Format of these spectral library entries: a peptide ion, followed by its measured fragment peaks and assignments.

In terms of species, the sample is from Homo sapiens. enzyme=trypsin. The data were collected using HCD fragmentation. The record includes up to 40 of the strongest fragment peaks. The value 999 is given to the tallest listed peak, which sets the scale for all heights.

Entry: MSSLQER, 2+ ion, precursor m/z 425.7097
(719.370, 999) <y6>; (632.338, 718) <y5>; (191.085, 251) <a2>; (432.221, 228) <y3>; (146.064, 202)
(545.307, 163) <y4>; (175.119, 150) <y1>; (219.081, 133) <b2>; (393.704, 117); (666.286, 103)
(729.352, 79); (683.348, 76); (604.296, 68); (219.116, 67); (159.077, 64)
(304.163, 64) <y2>; (288.103, 63) <b3-H2O>; (701.362, 61) <y6-H2O>; (129.103, 61); (713.348, 60)
(389.990, 54); (289.162, 54); (173.129, 50) <int(SL-CO)>; (155.118, 49); (587.269, 43)
(357.179, 40); (397.182, 40); (147.113, 40); (134.993, 39); (415.192, 39) <y3-NH3>
(141.066, 39); (614.323, 38) <y5-H2O>; (187.072, 37); (702.354, 37); (307.666, 32) <y5-H2O 2+>
(201.124, 31) <int(SL)>; (347.191, 28); (201.070, 21) <b2-H2O>; (615.311, 19) <y5-NH3>; (551.259, 19)
ID confidence: 99%